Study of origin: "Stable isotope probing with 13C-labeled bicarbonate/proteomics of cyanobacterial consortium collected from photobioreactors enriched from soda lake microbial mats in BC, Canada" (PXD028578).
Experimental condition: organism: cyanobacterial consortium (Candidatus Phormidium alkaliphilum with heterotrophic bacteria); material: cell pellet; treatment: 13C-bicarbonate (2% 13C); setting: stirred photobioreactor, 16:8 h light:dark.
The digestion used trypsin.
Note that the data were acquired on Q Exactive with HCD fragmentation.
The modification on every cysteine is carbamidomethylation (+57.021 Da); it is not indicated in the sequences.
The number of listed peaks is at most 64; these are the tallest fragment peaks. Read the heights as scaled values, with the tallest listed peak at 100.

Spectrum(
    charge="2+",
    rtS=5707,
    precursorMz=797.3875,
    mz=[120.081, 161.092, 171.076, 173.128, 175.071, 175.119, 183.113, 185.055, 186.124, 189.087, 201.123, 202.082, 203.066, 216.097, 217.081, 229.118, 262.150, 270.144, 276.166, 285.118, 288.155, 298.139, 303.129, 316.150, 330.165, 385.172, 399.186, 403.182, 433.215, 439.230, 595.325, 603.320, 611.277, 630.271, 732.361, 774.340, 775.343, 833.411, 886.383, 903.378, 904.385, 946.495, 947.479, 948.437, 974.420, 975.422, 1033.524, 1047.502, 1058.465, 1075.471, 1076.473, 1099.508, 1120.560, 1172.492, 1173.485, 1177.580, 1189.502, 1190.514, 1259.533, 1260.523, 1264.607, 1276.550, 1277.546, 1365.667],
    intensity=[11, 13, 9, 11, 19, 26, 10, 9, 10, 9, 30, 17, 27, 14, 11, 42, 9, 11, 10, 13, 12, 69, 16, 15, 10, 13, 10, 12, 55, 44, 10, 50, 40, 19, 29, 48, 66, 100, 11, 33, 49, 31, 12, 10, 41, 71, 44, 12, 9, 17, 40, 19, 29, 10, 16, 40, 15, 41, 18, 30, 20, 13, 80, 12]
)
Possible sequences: {"IDTSGSSITEGIGNSR": "99%"}
Intensity explained: 35%
Bond coverage: 12 of 15
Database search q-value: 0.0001
Precursor neutral mass: 1592.760 Da
Marked peaks: 175.119: y1+, 262.150: y2+, 433.215: y4+, 603.320: y6+, 732.361: y7+, 833.411: y8+, 946.495: y9+, 1033.524: y10+, 1120.560: y11+, 1177.580: y12+, 1264.607: y13+, 1365.667: y14+, 229.118: b2+, 330.165: b3+, 399.186: b4-H2O+, 630.271: b7-H2O+, 201.123: a2+, 270.144: int SSI-H2O, 288.155: int SSI